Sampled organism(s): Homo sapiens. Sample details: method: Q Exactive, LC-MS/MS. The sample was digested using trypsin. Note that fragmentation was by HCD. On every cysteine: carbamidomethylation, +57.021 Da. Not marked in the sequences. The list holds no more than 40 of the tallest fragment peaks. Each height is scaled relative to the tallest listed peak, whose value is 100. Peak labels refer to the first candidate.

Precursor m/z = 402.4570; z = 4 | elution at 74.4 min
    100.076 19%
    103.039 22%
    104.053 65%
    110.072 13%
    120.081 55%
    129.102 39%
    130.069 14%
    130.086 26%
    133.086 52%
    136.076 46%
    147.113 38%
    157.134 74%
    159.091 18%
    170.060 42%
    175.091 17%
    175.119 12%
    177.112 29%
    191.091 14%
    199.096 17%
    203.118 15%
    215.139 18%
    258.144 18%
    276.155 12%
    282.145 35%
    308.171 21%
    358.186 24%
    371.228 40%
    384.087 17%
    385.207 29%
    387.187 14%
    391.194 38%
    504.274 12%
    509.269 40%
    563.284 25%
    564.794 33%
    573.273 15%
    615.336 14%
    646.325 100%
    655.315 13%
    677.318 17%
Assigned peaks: y1 +K 147.113; y2 +E 276.155; y5 +PLE 615.336; y5²⁺ 308.171; y9²⁺ 564.794; y10²⁺ +Y 646.325; y1-H2O 129.102; y1-NH3 130.086; y2-H2O 258.144; y2-NH3²⁺ 130.069; y3-H2O 387.187; a2 175.091; imm M 104.053; imm H 110.072; imm Y 136.076
Best hit: MAIYGYRHPLEEK (prob. 90%)
Mods: none
Elemental formula: C73H111N19O20S
Theoretical neutral mass: 1605.7973 Da
Intensity explained: 40%
Species: Homo sapiens
Stretches of unproven order: M1-I3, G5-H8, P9-E11